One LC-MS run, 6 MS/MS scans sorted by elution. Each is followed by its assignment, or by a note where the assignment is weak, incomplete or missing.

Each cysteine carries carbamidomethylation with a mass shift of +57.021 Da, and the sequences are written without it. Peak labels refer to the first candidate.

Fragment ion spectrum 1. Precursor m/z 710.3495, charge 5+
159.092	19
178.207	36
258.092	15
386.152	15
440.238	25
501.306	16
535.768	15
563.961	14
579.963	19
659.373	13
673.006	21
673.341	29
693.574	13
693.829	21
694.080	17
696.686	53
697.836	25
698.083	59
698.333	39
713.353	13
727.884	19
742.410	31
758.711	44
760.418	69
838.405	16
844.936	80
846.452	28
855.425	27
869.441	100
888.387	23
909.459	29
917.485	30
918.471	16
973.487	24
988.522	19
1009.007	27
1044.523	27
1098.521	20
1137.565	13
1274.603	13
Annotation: y6 (713.35) | y12^2 (727.88) | y14^2 (844.94) | y15^2 (909.46) | y16^2 (973.49) | y17^2 (1009.01) | y17^3 (673.01) | y18^2 (1044.52) | y18^3 (696.69) | y19^2 (1137.57) | y19^3 (758.71) | b5 (501.31) | b7 (659.37) | b8 (760.42) | b12 (1274.60) | b8-18 (742.41) | int(PC) (258.09) | int(PCQ) (386.15) | imm(W) (159.09) | y17^3+i (673.34)
First choice: KATTVTGTPCQEWAAQEPHSHRIFTPETNPR
Confidence: probable
Formula: C153H235N47O49S | Bond coverage: 11 of 30 | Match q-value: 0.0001

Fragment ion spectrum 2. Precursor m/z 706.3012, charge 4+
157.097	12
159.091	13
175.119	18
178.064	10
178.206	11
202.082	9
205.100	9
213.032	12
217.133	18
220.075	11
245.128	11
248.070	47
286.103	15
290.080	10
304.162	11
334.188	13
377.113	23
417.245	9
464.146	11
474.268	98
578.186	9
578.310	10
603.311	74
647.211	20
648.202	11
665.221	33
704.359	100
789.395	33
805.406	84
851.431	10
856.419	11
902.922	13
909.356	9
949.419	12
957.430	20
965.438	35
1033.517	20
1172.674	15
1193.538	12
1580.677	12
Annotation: y1 (175.12) | y2 (304.16) | y3 (417.25) | y4 (474.27) | y5 (603.31) | y6 (704.36) | y7 (805.41) | y8 (965.44) | y14 (1580.68) | y17^2 (957.43) | b2 (248.07) | b3 (377.11) | b4 (464.15) | b5 (578.19) | b6 (665.22) | b6-18 (647.21) | a2 (220.08) | int(SN) (202.08) | int(PF-28) (217.13) | int(PF) (245.13) | int(CE) (290.08) | int(PVH) (334.19) | int(PFPVH) (578.31)
First choice: SCESNSPFPVHPGTAECCTTEGLER
Confidence: secure
Formula: C114H176N34O44S3 | Bond coverage: 15 of 24 | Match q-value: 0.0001

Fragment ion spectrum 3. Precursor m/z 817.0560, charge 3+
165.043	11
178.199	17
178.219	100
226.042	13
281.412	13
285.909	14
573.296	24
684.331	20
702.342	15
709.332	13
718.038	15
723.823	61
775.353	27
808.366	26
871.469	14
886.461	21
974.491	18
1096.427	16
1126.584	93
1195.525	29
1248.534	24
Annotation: y8 (871.47) | y11 (1126.58) | b9 (808.37) | b12 (1195.53)
First choice: DGDGALHAACQVQPSATLDAAQPR
Confidence: uncertain

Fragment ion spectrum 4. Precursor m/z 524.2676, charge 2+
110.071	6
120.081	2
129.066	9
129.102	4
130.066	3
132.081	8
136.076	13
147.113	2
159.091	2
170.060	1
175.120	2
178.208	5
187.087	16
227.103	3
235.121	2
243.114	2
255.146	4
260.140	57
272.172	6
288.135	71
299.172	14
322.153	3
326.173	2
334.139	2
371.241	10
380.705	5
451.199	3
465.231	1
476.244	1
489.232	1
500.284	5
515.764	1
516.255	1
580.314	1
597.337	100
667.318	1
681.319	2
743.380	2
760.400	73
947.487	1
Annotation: y1 (175.12) | y2 (272.17) | y3 (371.24) | y4 (500.28) | y5 (597.34) | y5^2 (299.17) | y6 (760.40) | y6^2 (380.71) | b2 (288.14) | b3 (451.20) | y2-17 (255.15) | y5-17 (580.31) | y6-17 (743.38) | y7-17^2 (465.23) | a2 (260.14) | int(PE) (227.10) | int(PEV) (326.17) | int(YPEV) (489.23) | imm(Y) (136.08) | imm(W) (159.09)
First choice: TWYPEVPR
Confidence: secure
Formula: C50H70N12O13 | Bond coverage: 6 of 7 | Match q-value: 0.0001

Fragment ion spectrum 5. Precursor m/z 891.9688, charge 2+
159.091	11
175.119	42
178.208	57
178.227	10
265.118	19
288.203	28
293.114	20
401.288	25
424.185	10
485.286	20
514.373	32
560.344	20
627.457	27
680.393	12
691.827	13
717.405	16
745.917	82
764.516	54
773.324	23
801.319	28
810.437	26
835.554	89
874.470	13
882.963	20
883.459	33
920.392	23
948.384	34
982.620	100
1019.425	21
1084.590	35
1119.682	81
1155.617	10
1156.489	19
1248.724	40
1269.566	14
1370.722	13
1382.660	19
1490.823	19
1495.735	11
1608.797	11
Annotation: y1 (175.12) | y2 (288.20) | y3 (401.29) | y4 (514.37) | y5 (627.46) | y6 (764.52) | y7 (835.55) | y8 (982.62) | y9 (1119.68) | y9^2 (560.34) | y10 (1248.72) | y12^2 (717.41) | y13 (1490.82) | y13^2 (745.92) | y14^2 (810.44) | b2 (293.11) | b7 (801.32) | b8 (948.38) | b9 (1019.43) | b10 (1156.49) | b11 (1269.57) | b12 (1382.66) | b12^2 (691.83) | b13 (1495.74) | a2 (265.12) | a7 (773.32) | a8 (920.39) | precursor-18^2 (882.96) | precursor-17^2 (883.46)
First choice: YEGGQEHFAHLLILR
Confidence: secure
Formula: C82H123N23O22 | Bond coverage: 13 of 14 | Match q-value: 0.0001

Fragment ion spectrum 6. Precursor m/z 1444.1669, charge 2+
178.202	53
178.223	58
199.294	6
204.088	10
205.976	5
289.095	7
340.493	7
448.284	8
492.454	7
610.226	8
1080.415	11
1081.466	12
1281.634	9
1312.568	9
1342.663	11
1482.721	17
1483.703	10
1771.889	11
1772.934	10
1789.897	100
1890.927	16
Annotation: y4 (448.28) | y11 (1281.63) | y13 (1482.72) | y16 (1789.90) | y17 (1890.93) | b5 (610.23) | y16-18 (1771.89) | b9-18 (1080.42) | int(CQ) (289.10)
First choice: YTCQGNSWTPPISNSLTCEKDSLTK
Confidence: probable
Formula: C122H191N33O44S2 | Bond coverage: 6 of 24 | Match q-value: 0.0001

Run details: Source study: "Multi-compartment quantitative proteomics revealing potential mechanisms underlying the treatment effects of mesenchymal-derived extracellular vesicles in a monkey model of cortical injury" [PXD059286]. Sample organism: Macaca mulatta. The sample: material: depleted plasma; health: cortical injury of primary motor cortex; time: 14 days after injury (before second infusion). Cleaved with trypsin. Instrument: Orbitrap Fusion Lumos, HCD.